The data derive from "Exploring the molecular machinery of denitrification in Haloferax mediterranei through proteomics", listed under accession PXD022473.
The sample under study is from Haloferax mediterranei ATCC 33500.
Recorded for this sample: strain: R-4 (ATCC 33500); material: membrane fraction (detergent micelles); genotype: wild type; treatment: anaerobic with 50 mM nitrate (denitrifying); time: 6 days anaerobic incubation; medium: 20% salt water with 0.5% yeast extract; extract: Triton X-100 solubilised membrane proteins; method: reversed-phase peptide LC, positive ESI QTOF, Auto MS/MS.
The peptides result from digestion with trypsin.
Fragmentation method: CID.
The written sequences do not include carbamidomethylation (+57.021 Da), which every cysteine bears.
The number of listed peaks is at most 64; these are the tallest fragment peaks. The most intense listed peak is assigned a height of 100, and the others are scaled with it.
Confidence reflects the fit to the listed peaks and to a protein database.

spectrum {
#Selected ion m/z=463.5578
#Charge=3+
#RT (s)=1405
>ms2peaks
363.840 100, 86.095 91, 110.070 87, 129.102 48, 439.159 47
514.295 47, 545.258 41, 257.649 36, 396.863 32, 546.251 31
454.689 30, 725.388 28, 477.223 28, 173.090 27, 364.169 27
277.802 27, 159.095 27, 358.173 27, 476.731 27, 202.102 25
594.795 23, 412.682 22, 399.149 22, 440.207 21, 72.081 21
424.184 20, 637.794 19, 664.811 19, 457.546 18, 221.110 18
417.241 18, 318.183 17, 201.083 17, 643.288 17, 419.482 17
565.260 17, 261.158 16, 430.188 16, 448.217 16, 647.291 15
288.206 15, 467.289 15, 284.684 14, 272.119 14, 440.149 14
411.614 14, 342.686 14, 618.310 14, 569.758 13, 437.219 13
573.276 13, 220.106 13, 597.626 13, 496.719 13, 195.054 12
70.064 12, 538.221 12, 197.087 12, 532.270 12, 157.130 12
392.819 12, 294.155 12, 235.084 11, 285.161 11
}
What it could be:
  AEVHGEDHPELR, probability 99%
PTMs: none | Bond coverage: 7 of 11 | Stretches of unproven order: A1-E2, E6-H8, L11-R12
Labelled peaks:
| m/z | ion |
|---|---|
| 363.84 | y9+++ |
| 86.10 | imm(L/I) |
| 110.07 | imm(H) |
| 439.16 | HGED internal |
| 514.30 | y4+ |
| 545.26 | y9++ |
| 257.65 | y4++ |
| 396.86 | y10+++ |
| 173.09 | a2+ |
| 476.73 | y8++ |
| 594.80 | y10++ |
| 72.08 | imm(V) |
| 457.55 | prec-H2O+++ |
| 417.24 | y3+ |
| 201.08 | b2+ |
| 448.22 | y7++ |
| 288.21 | y2+ |
| 437.22 | b4+ |
| 70.06 | imm(P) |
| 294.16 | VHG internal |